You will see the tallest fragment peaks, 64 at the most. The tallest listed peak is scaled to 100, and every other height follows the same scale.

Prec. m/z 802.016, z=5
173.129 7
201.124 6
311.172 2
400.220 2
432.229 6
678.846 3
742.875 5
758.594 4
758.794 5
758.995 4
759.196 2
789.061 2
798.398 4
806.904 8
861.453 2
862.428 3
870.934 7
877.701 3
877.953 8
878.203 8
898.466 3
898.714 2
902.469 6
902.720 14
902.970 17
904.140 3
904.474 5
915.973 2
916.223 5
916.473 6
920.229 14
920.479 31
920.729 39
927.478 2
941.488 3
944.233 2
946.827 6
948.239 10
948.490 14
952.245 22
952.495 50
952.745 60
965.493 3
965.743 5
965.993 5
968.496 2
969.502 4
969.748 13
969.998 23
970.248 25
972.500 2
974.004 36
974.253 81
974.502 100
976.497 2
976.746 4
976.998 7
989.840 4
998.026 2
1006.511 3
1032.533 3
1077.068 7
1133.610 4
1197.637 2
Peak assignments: y4 at 432.229 | y8 at 972.500 | y11 2+ at 678.846 | y12 2+ at 742.875 | y13 2+ at 806.904 | y14 2+ at 870.934 | y15 2+ at 927.478 | y17 2+ at 1006.511 | y22 3+ at 861.453 | y23 3+ at 904.140 | y24 3+ at 946.827 | y25 3+ at 989.840 | y26 3+ at 1032.533 | b2 at 201.124 | b4 at 400.220 | b17 2+ at 998.026 | b19 2+ at 1077.068 | b20 2+ at 1133.610 | b21 2+ at 1197.637 | b25 3+ at 969.502 | y13-NH3 2+ at 798.398 | y14-NH3 2+ at 862.428 | b3-H2O at 311.172 | a2 at 173.129 | y23 3+ isotope at 904.474
Assignment: ISQAVRQQQEQQLARMVSALQQQQQQQQRQPGMK
Confidence: 99%
Share of listed intensity explained: 14%
Neutral mass: 4005.044 Da
Order not shown by the fragments: I1-S2, Q3-A4, V5-Q8, L13-V17, S18-A19, Q27-Q30, P31-K34

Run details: Species in the dataset: Homo sapiens and Mus musculus. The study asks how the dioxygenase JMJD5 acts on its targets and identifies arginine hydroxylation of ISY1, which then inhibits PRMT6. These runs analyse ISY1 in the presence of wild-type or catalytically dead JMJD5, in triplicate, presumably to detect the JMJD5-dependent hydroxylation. Sample details: genotype: JMJD5 wild type. The enzyme used for digestion was trypsin. Tandem mass spectra were obtained on Orbitrap Fusion Lumos by means of HCD fragmentation.